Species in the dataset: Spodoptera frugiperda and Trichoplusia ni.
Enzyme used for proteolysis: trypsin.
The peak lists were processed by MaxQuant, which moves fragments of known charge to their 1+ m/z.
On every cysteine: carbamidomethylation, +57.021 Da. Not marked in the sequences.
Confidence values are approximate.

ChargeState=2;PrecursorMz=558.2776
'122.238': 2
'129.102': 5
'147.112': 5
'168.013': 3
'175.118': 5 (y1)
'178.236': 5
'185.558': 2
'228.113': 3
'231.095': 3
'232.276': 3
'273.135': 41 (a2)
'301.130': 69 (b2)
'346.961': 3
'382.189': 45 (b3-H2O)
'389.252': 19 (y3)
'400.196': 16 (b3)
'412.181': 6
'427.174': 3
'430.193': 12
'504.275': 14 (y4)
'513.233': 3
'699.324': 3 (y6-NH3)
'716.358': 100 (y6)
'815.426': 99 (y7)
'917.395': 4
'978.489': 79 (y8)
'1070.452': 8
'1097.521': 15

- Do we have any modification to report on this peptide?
  No modifications to list.

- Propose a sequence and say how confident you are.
  HYVPDDTLR
Posterior probability: 0.99
Competing matches: n/a

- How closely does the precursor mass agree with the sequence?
  The expected m/z is 558.2776, making the error -0.1 ppm.

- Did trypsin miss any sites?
  No site was missed.

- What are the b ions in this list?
  b2 and b3.

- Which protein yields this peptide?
  Integrator complex subunit 1 isoform X1 (LOC118275732, A0A9R0EVC6, Spodoptera frugiperda), residues 1561 to 1569; it is shared, with other genes numbering 2.